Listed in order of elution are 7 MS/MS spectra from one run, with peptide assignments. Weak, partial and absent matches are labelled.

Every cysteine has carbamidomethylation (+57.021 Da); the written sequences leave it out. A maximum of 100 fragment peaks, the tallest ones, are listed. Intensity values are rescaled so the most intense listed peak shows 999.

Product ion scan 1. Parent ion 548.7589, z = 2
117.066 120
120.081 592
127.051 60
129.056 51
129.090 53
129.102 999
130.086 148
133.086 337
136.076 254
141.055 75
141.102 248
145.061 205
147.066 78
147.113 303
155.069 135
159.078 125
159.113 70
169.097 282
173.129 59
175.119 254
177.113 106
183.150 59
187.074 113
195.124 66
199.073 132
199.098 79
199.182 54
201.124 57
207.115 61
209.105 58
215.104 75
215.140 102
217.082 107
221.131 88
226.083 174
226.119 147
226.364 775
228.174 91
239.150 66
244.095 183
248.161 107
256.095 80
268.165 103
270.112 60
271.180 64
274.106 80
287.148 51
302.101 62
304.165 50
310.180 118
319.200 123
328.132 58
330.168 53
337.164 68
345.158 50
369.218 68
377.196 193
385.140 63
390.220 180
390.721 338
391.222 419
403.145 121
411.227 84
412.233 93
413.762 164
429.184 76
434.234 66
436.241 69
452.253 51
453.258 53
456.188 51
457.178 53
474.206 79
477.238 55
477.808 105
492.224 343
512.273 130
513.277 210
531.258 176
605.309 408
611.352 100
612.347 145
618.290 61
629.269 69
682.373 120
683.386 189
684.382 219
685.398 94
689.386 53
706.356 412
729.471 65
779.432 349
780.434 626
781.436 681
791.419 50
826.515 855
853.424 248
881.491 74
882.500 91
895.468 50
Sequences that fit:
- ENFTLDMAR [99%]
Precursor mass error: +1.2 ppm; Protein: Inositol 1,4,5-trisphosphate-gated calcium channel ITPR3 (ITPR3, Q14573); Organism: Homo sapiens; Residues the ladder does not order: E1-N2, M7-A8
Fragment annotation: 175.119 [y(1)] | 377.196 [y(3)] | 492.224 [y(4)] | 605.309 [y(5)] | 706.356 [y(6)] | 853.424 [y(7)] | 244.095 [b(2)] | 226.083 [b(2)-H2O] | 120.081 [imm(F)]

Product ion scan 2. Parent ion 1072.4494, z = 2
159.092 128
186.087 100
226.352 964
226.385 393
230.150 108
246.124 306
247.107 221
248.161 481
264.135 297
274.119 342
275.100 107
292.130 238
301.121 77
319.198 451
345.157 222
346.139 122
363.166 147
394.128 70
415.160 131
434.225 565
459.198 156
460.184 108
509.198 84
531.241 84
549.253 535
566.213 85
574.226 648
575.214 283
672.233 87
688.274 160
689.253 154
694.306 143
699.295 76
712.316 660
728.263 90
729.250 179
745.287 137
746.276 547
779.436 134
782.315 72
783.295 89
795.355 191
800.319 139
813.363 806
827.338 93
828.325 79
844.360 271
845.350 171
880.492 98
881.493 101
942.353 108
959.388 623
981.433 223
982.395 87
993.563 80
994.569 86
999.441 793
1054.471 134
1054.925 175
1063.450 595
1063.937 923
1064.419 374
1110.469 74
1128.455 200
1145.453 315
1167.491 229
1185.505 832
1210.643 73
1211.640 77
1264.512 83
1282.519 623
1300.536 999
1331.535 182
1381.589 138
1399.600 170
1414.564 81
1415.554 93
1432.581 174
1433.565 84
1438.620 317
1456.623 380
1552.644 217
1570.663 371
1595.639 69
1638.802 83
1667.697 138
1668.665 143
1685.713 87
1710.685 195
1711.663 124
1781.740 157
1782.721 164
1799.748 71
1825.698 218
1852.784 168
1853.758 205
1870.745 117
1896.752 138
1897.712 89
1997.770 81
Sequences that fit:
- QYANDNGVD(-18.01)GEWTYDDATK [85%]
- another sequence or form [15%]
Precursor mass error: +3.5 ppm; Protein: Immunoglobulin G-binding protein G (spg, P06654); Organism: Streptococcus sp.; Residues the ladder does not order: Q1-Y2, G10-E11
Fragment annotation: 248.161 [y(2)] | 319.198 [y(3)] | 434.225 [y(4)] | 549.253 [y(5)] | 712.316 [y(6)] | 813.363 [y(7)] | 999.441 [y(8)] | 1185.505 [y(10)] | 1282.519 [y(11)] | 1381.589 [y(12)] | 1438.620 [y(13)] | 1552.644 [y(14)] | 1667.697 [y(15)] | 1781.740 [y(16)] | 1852.784 [y(17)] | 292.130 [b(2)] | 363.166 [b(3)] | 959.388 [b(9)] | 1145.453 [b(11)] | 1331.535 [b(12)] | 1432.581 [b(13)] | 1595.639 [b(14)] | 1710.685 [b(15)] | 1825.698 [b(16)] | 1896.752 [b(17)] | 1997.770 [b(18)] | 230.150 [y(2)-H2O] | 531.241 [y(5)-H2O] | 694.306 [y(6)-H2O] | 795.355 [y(7)-H2O] | 981.433 [y(8)-H2O] | 1110.469 [y(9)-H2O] | 1167.491 [y(10)-H2O] | 1264.512 [y(11)-H2O] | 274.119 [b(2)-H2O] | 275.100 [b(2)-NH3] | 345.157 [b(3)-H2O] | 346.139 [b(3)-NH3] | 459.198 [b(4)-H2O] | 460.184 [b(4)-NH3] | 574.226 [b(5)-H2O] | 575.214 [b(5)-NH3] | 688.274 [b(6)-H2O] | 689.253 [b(6)-NH3] | 745.287 [b(7)-H2O] | 746.276 [b(7)-NH3] | 844.360 [b(8)-H2O] | 845.350 [b(8)-NH3] | 942.353 [b(9)-NH3] | 1414.564 [b(13)-H2O] | 1415.554 [b(13)-NH3] | 264.135 [a(2)] | 1063.450 [prec-H2O++] | 1063.937 [prec-NH3++] | 186.087 [AN internal] | 394.128 [YDD internal] | 415.160 [ANDN internal] | 159.092 [imm(W)]

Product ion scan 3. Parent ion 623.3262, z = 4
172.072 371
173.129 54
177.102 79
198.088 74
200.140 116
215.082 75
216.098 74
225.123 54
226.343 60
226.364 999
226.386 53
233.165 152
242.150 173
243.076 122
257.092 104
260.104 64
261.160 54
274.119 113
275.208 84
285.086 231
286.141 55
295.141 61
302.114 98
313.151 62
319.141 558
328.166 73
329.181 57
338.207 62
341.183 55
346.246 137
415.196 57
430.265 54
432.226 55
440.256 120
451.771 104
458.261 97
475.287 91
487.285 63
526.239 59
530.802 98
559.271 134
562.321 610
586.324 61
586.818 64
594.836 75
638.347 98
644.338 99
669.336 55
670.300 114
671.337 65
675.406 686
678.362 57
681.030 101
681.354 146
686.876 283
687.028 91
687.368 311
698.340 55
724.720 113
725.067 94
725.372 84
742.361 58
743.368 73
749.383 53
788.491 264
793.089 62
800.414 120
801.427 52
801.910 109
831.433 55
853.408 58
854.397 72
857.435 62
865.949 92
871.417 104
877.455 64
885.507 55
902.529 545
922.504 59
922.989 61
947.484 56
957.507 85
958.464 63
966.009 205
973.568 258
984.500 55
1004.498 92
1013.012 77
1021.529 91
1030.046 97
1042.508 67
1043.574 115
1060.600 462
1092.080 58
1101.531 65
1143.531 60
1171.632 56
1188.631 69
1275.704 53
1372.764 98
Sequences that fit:
- NGFIQSLKDDPSQSTNVLGE(+14.02)AKK [50%]
- another sequence or form [50%]
Fragment annotation: 275.208 [y(2)] | 346.246 [y(3)] | 973.568 [y(9)] | 487.285 [y(9)++] | 1060.600 [y(10)] | 530.802 [y(10)++] | 594.836 [y(11)++] | 1275.704 [y(12)] | 638.347 [y(12)++] | 1372.764 [y(13)] | 686.876 [y(13)++] | 458.261 [y(13)+++] | 801.910 [y(15)++] | 865.949 [y(16)++] | 922.504 [y(17)++] | 966.009 [y(18)++] | 644.338 [y(18)+++] | 1030.046 [y(19)++] | 687.028 [y(19)+++] | 724.720 [y(20)+++] | 1188.631 [y(22)++] | 172.072 [b(2)] | 319.141 [b(3)] | 432.226 [b(4)] | 1043.574 [y(10)-NH3] | 1171.632 [y(11)-NH3] | 586.324 [y(11)-NH3++] | 678.362 [y(13)-NH3++] | 857.435 [y(16)-NH3++] | 957.507 [y(18)-NH3++] | 1021.529 [y(19)-NH3++] | 302.114 [b(3)-NH3] | 415.196 [b(4)-NH3] | 743.368 [b(7)-NH3] | 1101.531 [b(10)-NH3] | 295.141 [PSQ-H2O internal] | 313.151 [PSQ internal] | 329.181 [IQS internal]

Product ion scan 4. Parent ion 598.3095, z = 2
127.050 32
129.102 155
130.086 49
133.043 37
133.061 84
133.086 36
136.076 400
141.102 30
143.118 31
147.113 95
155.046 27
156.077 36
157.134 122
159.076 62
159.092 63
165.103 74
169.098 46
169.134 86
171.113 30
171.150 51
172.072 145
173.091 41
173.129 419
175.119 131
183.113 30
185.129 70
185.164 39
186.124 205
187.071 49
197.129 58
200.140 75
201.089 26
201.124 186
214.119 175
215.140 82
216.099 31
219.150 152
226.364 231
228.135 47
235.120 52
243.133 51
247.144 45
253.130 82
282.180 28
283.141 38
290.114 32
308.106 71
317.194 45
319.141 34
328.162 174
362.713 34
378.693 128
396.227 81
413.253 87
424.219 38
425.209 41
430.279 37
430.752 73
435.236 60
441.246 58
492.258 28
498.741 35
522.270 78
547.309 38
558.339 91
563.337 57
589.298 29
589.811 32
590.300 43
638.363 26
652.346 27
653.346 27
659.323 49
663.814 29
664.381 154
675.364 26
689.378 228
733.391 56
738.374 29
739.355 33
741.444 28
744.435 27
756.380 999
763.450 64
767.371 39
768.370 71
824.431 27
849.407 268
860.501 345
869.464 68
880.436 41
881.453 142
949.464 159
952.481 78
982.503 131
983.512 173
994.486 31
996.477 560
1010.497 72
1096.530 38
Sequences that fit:
- NVTGWLNYTK [80%]
- another sequence or form [20%]
Fragment annotation: 147.113 [y(1)] | 824.431 [y(6)] | 881.453 [y(7)] | 982.503 [y(8)] | 214.119 [b(2)] | 129.102 [y(1)-H2O] | 130.086 [y(1)-NH3] | 653.346 [b(6)-H2O] | 768.370 [b(7)-NH3] | 186.124 [a(2)] | 589.298 [prec-H2O++] | 136.076 [imm(Y)] | 159.092 [imm(W)]

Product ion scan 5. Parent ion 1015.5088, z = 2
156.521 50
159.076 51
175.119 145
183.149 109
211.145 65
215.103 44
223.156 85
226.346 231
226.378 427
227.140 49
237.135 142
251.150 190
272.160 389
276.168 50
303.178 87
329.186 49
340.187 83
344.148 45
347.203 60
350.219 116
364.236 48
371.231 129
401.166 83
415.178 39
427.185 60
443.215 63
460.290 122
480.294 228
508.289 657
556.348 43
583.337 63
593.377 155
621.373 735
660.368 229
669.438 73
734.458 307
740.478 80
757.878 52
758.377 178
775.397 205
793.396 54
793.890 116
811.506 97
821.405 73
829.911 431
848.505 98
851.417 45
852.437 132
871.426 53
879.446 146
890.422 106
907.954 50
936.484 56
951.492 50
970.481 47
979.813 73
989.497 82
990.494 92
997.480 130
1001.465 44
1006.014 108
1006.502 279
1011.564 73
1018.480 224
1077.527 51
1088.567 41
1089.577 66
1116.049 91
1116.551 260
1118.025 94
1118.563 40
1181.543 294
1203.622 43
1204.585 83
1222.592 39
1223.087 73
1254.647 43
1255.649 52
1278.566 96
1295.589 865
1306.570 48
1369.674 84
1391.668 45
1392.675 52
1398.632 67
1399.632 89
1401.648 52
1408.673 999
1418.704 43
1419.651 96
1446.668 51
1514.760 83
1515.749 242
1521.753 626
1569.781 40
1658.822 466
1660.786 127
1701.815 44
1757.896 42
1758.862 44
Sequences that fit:
- SAIVHLINYQDDAELATR picked at isotope +1 [90%]
Protein: Junction plakoglobin (JUP, P14923); Organism: Homo sapiens; Residues the ladder does not order: S1-A2, A13-E14
Fragment annotation: 175.119 [y(1)] | 276.168 [y(2)] | 347.203 [y(3)] | 460.290 [y(4)] | 660.368 [y(6)] | 775.397 [y(7)] | 890.422 [y(8)] | 1018.480 [y(9)] | 1181.543 [y(10)] | 1295.589 [y(11)] | 1408.673 [y(12)] | 1521.753 [y(13)] | 1658.822 [y(14)] | 829.911 [y(14)++] | 1757.896 [y(15)] | 879.446 [y(15)++] | 159.076 [b(2)] | 272.160 [b(3)] | 371.231 [b(4)] | 508.289 [b(5)] | 621.373 [b(6)] | 734.458 [b(7)] | 848.505 [b(8)] | 1011.564 [b(9)] | 1254.647 [b(11)] | 1369.674 [b(12)] | 758.377 [y(7)-NH3] | 1001.465 [y(9)-NH3] | 1278.566 [y(11)-NH3] | 821.405 [y(14)-NH3++] | 480.294 [a(5)] | 593.377 [a(6)] | 1006.014 [prec-H2O++] | 1006.502 [prec-NH3++] | 223.156 [HL-CO internal] | 237.135 [VH internal] | 251.150 [HL internal] | 350.219 [IVH internal] | 364.236 [HLI internal] | 1255.649 [b(11) isotope]

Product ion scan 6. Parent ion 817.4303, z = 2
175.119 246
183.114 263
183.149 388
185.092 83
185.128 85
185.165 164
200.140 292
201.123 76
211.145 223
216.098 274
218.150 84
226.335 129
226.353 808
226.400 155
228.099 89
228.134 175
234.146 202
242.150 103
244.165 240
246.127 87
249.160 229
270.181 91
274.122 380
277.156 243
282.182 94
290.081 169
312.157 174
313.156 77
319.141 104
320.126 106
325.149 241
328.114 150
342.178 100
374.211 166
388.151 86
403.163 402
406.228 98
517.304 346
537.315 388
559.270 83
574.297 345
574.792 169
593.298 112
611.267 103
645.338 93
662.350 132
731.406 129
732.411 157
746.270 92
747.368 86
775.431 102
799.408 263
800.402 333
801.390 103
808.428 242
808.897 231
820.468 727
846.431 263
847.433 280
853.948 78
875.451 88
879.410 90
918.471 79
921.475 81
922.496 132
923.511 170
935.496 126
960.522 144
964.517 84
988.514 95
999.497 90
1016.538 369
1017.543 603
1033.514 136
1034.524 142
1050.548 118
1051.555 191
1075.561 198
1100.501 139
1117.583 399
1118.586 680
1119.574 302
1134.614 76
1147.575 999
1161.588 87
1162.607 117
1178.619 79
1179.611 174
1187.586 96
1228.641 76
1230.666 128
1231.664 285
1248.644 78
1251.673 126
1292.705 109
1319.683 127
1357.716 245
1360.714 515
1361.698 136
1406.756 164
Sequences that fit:
- IYPLPDDPSVPAPPR [80%]
- another sequence or form [20%]
Fragment annotation: 175.119 [y(1)] | 537.315 [y(5)] | 820.468 [y(8)] | 935.496 [y(9)] | 1147.575 [y(11)] | 574.297 [y(11)++] | 1357.716 [y(13)] | 277.156 [b(2)] | 374.211 [b(3)] | 918.471 [y(9)-NH3] | 249.160 [a(2)] | 808.428 [prec-H2O++] | 328.114 [PDD internal] | 611.267 [PDDPSV internal]

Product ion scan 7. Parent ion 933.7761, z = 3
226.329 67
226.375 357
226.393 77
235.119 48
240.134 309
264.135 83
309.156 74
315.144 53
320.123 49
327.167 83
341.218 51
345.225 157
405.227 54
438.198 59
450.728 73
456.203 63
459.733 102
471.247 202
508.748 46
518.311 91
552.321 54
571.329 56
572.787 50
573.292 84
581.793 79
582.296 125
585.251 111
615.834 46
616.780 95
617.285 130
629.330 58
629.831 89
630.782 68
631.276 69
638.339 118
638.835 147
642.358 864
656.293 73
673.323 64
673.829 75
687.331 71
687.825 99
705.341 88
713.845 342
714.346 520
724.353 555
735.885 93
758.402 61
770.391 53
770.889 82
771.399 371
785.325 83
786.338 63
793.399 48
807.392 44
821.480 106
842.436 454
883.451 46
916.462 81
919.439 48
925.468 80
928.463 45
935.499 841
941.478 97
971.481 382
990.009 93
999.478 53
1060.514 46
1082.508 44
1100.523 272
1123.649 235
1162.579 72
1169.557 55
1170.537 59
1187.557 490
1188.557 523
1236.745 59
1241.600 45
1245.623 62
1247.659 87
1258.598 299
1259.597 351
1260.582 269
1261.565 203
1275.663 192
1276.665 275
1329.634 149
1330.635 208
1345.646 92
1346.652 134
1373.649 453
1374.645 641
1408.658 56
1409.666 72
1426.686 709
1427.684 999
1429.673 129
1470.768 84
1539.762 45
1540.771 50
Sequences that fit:
- WQRPSS(+79.97)PPPFLPAASEEAEPAEGLR [75%]
- WQRPS(+79.97)SPPPFLPAASEEAEPAEGLR [20%]
Localization is not certain.
Protein: Taperin (TPRN, Q4KMQ1); Organism: Homo sapiens
Fragment annotation, taking the likeliest candidate: 345.225 [y(3)] | 642.358 [y(6)] | 771.399 [y(7)] | 842.436 [y(8)] | 971.481 [y(9)] | 1100.523 [y(10)] | 1187.557 [y(11)] | 1258.598 [y(12)] | 1329.634 [y(13)] | 1426.686 [y(14)] | 713.845 [y(14)++] | 1539.762 [y(15)] | 770.391 [y(15)++] | 315.144 [b(2)] | 471.247 [b(3)] | 630.782 [b(10)++] | 1373.649 [b(11)] | 687.331 [b(11)++] | 1082.508 [y(10)-H2O] | 1169.557 [y(11)-H2O] | 1170.537 [y(11)-NH3] | 1408.658 [y(14)-H2O] | 1409.666 [y(14)-NH3] | 705.341 [y(14)-NH3++] | 883.451 [y(17)-H2O++] | 724.353 [b(6)-H3PO4] | 459.733 [b(8)-H3PO4++] | 1162.579 [b(10)-H3PO4] | 581.793 [b(10)-H3PO4++] | 1275.663 [b(11)-H3PO4] | 638.339 [b(11)-H3PO4++] | 1345.646 [a(11)] | 240.134 [PAA internal] | 327.167 [PAAS internal] | 552.321 [PPPFL internal] | 585.251 [PAASEE internal] | 638.835 [b(11)-H3PO4++ isotope] | 714.346 [y(14)++ isotope] | 770.889 [y(15)++ isotope] | 1188.557 [y(11) isotope] | 1259.597 [y(12) isotope] | 1276.665 [b(11)-H3PO4 isotope] | 1330.635 [y(13) isotope] | 1346.652 [a(11) isotope] | 1374.645 [b(11) isotope] | 1427.684 [y(14) isotope] | 1540.771 [y(15) isotope]

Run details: Organism(s): Homo sapiens. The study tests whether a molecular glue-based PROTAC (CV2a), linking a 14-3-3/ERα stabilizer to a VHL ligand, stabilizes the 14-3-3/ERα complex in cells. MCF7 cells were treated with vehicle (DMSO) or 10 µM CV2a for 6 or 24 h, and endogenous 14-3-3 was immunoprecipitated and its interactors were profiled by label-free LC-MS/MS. Conditions of this sample: strain: MCF7; material: cells; extract: pan-14-3-3 immunoprecipitation. enzyme=trypsin. For these measurements the instrument was Orbitrap Exploris 480 and fragmentation was done by HCD.